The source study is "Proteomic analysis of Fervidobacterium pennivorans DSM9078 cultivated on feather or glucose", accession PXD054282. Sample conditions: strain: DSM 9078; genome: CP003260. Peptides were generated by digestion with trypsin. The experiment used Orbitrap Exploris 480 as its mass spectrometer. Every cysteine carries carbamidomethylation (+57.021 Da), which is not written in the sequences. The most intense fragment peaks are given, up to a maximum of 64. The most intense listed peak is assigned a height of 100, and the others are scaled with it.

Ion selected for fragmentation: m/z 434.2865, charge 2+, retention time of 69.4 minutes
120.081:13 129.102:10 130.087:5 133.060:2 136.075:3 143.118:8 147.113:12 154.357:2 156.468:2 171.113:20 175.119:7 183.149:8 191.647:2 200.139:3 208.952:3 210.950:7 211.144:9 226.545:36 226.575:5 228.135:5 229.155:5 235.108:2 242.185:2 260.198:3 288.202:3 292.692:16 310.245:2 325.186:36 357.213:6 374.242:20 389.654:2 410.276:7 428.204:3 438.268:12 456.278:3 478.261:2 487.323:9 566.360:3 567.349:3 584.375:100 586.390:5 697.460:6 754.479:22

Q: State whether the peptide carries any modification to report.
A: No reportable modification.

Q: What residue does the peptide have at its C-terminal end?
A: Lysine, written K.

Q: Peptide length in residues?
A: The peptide is 8 residues long.

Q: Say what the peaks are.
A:
- y1+, 147.11
- y2+, 260.20
- y3+, 374.24
- y4+, 487.32
- y5+, 584.38
- y5++, 292.69
- y6+, 697.46
- y7+, 754.48
- b2+, 171.11
- y1-H2O+, 129.10
- y1-NH3+, 130.09
- y2-H2O+, 242.19
- y3-NH3+, 357.21
- y5-NH3+, 567.35
- a2+, 143.12
- int(IP-CO), 183.15
- int(LN-CO), 200.14
- int(IP), 211.14
- int(LN), 228.14
- int(PLN), 325.19
- int(IPLN), 438.27

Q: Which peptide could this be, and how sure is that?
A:
  IGIPLNLK, 0.99

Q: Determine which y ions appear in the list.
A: y1, y2, y3, y4, y5, y6 and y7.

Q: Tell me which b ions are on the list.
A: b2.

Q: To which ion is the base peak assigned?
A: m/z 584.375 = y5+; the last 5 residues (PLNLK), charge 1+.

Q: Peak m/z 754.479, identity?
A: The m/z 754.479 peak is y7+, meaning the last 7 residues (GIPLNLK), charge 1+.